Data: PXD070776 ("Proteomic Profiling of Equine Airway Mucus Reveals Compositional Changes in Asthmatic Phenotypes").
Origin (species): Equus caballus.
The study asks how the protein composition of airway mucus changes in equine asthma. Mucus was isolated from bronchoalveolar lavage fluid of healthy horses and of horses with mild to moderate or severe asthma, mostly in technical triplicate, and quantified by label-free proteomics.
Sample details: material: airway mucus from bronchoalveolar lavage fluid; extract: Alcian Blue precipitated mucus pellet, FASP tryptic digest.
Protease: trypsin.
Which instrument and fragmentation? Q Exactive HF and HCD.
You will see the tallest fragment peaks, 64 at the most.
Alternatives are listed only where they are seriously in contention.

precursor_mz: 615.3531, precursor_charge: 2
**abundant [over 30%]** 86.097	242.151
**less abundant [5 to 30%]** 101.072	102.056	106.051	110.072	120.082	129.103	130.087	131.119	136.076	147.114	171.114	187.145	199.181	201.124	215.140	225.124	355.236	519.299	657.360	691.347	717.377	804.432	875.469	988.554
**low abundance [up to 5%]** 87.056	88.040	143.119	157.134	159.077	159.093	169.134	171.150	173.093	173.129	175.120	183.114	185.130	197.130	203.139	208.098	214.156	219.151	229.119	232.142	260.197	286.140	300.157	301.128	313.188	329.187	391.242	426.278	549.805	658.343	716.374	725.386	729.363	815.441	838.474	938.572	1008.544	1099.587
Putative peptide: IQLALGDQMLK - 99%
Chemical formula: C54H96N14O16S
Precursor mass error: +5.4 ppm
Backbone bonds with an ion: 8 of 10
Protein match: Tyrosine kinase 2 (ICAM3, F6SIE2)
Protein positions: 262-272
Taxon: Equus caballus
Measured neutral mass: 1228.692 Da
Residues the ladder does not order: I1-Q2, G6-D7
What each peak is: 86.097 L/I immonium, 242.151 b2, 988.554 y9, 875.469 y8, 691.347 y6, 804.432 y7, 225.124 b2-NH3, 147.114 y1, 101.072 Q immonium, 355.236 b3, 129.103 y1-H2O, 171.114 internal LG, 519.299 y4, 130.087 y1-NH3, 214.156 a2, 549.805 y10-H2O^2+, 88.040 D immonium, 143.119 internal LG-CO, 185.130 internal LA, 1099.587 y10-NH3, 313.188 internal QLA, 157.134 internal LA-CO, 286.140 internal LGD, 260.197 y2, 391.242 y3, 426.278 b4